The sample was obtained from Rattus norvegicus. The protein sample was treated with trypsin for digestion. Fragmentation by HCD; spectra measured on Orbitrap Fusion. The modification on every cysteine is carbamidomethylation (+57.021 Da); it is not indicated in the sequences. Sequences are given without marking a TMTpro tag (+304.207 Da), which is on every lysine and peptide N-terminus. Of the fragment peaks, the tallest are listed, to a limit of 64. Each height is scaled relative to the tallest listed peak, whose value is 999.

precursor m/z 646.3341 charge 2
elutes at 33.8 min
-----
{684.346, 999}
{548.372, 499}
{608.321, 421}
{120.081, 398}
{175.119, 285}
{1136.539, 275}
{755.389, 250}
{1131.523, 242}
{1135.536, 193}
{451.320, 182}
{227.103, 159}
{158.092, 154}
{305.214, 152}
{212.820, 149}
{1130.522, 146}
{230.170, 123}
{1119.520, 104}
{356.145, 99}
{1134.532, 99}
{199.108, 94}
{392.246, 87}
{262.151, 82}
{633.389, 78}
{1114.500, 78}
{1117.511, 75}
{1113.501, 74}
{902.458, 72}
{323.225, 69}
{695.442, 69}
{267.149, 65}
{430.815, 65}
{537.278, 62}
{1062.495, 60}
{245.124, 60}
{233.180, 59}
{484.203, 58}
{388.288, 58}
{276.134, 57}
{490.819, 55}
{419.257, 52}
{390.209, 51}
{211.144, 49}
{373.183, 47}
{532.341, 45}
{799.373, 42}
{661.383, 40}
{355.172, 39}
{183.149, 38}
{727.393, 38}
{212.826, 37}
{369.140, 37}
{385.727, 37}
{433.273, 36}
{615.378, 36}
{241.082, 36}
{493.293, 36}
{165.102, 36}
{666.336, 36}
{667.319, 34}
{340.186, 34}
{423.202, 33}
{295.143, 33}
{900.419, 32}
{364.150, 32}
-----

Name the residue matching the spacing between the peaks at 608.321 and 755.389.
Observed difference: 147.068. Matching residue: phenylalanine (F). Residue mass: 147.068.

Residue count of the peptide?
Length: 8 residues.

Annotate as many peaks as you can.
175.119	y1
262.151	y2
390.209	y3
537.278	y4
684.346	y5
799.373	y6
900.419	y7
392.246	b1
493.293	b2
608.321	b3
755.389	b4
902.458	b5
158.092	y1-NH3
245.124	y2-NH3
373.183	y3-NH3
666.336	y5-H2O
667.319	y5-NH3
727.393	a4
267.149	internal-FF-CO
276.134	internal-FQ
295.143	internal-FF
364.150	internal-TDF
423.202	internal-FFQ
120.081	immonium F
305.214	intact tag

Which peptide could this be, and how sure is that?
STDFFQSR
Chance of being right: 99%
Runners-up: none found